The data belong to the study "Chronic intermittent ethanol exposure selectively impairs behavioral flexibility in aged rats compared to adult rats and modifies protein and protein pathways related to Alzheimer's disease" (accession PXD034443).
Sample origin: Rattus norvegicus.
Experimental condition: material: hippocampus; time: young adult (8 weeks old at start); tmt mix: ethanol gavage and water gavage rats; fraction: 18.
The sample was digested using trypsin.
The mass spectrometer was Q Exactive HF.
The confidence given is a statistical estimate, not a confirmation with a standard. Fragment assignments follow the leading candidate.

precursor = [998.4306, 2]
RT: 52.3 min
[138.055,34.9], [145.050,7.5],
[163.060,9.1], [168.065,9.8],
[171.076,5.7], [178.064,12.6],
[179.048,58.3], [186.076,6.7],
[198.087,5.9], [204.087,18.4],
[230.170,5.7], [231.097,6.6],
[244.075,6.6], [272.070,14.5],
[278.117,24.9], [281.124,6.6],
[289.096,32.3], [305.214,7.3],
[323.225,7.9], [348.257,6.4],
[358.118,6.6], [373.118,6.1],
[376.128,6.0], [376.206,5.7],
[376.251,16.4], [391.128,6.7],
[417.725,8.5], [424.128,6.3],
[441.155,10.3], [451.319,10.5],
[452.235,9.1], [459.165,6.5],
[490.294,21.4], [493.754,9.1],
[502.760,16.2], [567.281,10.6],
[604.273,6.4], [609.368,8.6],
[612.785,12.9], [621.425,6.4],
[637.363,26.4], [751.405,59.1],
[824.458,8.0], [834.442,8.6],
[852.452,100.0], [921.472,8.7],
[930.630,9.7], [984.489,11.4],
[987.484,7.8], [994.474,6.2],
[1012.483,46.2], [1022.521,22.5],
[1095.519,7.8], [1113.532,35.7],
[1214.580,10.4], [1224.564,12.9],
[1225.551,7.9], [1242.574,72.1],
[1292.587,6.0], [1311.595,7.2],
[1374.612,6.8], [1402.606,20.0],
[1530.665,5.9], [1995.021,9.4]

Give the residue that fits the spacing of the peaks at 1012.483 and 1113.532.
Taking the difference yields 101.049, in agreement with threonine (T), residue mass 101.048.

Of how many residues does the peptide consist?
The peptide has 14 residues.

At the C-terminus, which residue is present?
Residue: cysteine (C).

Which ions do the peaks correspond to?
179.048,y1
278.117,y2
376.251,b1
490.294,b2
637.363,b3
751.405,b4
852.452,b5
1012.483,b6
1113.532,b7
1242.574,b8
1402.606,b9
1530.665,b10
834.442,b5-H2O
994.474,b6-H2O
1095.519,b7-H2O
1224.564,b8-H2O
1225.551,b8-NH3
348.257,a1
609.368,a3
824.458,a5
984.489,a6
1214.580,a8
1374.612,a9
231.097,internal-TE
289.096,internal-C[Carbamidomethyl]Q
358.118,internal-NTC[Carbamidomethyl]-H2O
373.118,internal-C[Carbamidomethyl]TE-H2O
376.128,internal-NTC[Carbamidomethyl]
391.128,internal-C[Carbamidomethyl]TE
305.214,whole tag

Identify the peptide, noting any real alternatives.
[TMTpro]-ANFNTC[Carbamidomethyl]TEC[Carbamidomethyl]QSTVC[Carbamidomethyl] (high)